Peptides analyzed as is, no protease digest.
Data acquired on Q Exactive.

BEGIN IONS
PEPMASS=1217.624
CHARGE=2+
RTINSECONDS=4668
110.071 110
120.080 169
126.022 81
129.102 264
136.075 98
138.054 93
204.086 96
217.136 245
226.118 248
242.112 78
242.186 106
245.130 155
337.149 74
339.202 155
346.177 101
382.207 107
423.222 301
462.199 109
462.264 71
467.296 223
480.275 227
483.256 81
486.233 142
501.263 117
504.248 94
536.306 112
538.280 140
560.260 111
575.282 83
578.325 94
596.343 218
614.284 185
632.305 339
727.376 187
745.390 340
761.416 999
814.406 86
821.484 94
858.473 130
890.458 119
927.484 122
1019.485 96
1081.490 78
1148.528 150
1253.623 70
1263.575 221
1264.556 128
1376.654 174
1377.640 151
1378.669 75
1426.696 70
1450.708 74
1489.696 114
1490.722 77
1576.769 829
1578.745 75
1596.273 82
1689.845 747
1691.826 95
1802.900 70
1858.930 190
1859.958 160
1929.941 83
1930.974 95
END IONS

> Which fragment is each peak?
y3 +KEF = 423.222 | y4 +L = 536.306 | y6 +PQ = 761.416 | y7 +E = 890.458 | y9 +EE = 1148.528 | y10 +D = 1263.575 | y11 +L = 1376.654 | y13 +SL = 1576.769 | y14 +I = 1689.845 | y16 +GI = 1859.958 | y17 +A = 1930.974 | b2 +MI = 245.130 | b3 +T = 346.177 | b5 +SA = 504.248 | b6 +A = 575.282 | b7 +G = 632.305 | b8 +I = 745.390 | b9 +I = 858.473 | b5-H2O = 486.233 | b8-H2O = 727.376 | b10-H2O = 927.484 | a2 = 217.136 | int PQ = 226.118 | int LK = 242.186 | int PQL = 339.202 | int PQLK = 467.296 | imm F = 120.080

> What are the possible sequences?
1. MITSAAGIISLLDEEEPQLKEF: 99%